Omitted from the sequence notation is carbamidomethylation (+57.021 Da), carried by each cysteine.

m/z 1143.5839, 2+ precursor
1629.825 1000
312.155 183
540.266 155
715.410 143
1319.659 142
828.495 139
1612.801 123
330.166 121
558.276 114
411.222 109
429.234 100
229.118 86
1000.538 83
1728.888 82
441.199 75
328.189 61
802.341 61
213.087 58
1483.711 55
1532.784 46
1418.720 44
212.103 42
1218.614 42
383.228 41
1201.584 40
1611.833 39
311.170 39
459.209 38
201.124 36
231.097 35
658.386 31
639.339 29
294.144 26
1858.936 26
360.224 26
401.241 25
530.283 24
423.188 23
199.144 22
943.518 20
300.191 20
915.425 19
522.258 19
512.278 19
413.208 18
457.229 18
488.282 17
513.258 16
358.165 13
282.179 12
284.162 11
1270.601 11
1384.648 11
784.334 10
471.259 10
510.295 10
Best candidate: LDSLIDNAYTYGREGISTAVK, low, 60%
Peak assignments:
- 201.124: a2
- 229.118: b2
- 300.191: y3-NH3
- 401.241: y4-NH3
- 411.222: b4-H2O
- 429.234: b4
- 639.339: b6-H2O
- 658.386: y7-NH3
- 943.518: y9-NH3
- 1000.538: y10-NH3
- 1611.833: y15-H2O
- 1612.801: y15-NH3
- 1629.825: y15

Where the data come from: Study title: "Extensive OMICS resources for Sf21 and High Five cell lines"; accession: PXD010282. The study's record names Spodoptera frugiperda and Trichoplusia ni. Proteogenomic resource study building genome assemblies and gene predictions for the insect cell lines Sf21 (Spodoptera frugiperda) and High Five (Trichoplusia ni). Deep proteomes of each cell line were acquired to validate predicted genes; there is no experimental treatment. Conditions of this sample: strain: High Five; material: cells; extract: tryptic peptides, high pH reversed-phase prefractionated; method: MaxQuant Andromeda peak list, HCD FTMS. Peptides were generated by digestion with trypsin. Where isotope peaks gave a fragment's charge, it was converted to its singly charged m/z.